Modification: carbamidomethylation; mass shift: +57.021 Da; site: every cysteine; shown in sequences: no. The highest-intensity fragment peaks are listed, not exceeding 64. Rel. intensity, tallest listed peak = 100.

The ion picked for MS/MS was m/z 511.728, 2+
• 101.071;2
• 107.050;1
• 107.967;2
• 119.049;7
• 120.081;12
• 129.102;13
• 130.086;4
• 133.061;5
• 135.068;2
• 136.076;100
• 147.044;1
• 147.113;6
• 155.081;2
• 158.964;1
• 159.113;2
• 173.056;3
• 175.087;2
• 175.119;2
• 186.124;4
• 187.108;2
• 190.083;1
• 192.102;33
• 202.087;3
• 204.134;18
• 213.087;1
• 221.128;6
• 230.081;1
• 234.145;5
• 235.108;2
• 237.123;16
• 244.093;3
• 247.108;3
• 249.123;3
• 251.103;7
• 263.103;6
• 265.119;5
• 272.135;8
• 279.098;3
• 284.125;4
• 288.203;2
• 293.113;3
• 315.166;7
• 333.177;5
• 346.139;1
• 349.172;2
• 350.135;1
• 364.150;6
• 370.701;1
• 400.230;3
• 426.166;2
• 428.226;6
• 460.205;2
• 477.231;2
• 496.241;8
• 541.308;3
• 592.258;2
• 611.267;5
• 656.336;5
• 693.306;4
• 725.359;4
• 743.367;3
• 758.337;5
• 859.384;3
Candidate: YTFDYQ[Deamidated]GK
Estimated confidence: almost certain, 99%
Residues the ladder does not order: none
Annotated peaks: 120.081 = imm. F; 129.102 = y(1)-H2O; 130.086 = y(1)-NH3; 136.076 = imm. Y; 147.113 = y(1); 186.124 = y(2)-H2O; 187.108 = y(2)-NH3; 204.134 = y(2); 221.128 = internal TF-CO; 235.108 = internal FD-CO; 237.123 = a(2); 247.108 = b(2)-H2O; 249.123 = internal TF; 251.103 = internal DY-CO; 263.103 = internal FD; 265.119 = b(2); 279.098 = internal DY; 293.113 = internal YQ[Deamidated]; 315.166 = y(3)-H2O; 333.177 = y(3); 346.139 = internal TFD-H2O; 350.135 = internal YQ[Deamidated]G; 364.150 = internal TFD; 426.166 = internal FDY; 496.241 = y(4); 611.267 = y(5); 758.337 = y(6); 859.384 = y(7)

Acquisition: The sample analysed here came from Rattus norvegicus. Conditions of this sample: method: nanoLC-MS/MS, data-dependent acquisition, label-free. The peptides come from proteins digested with trypsin.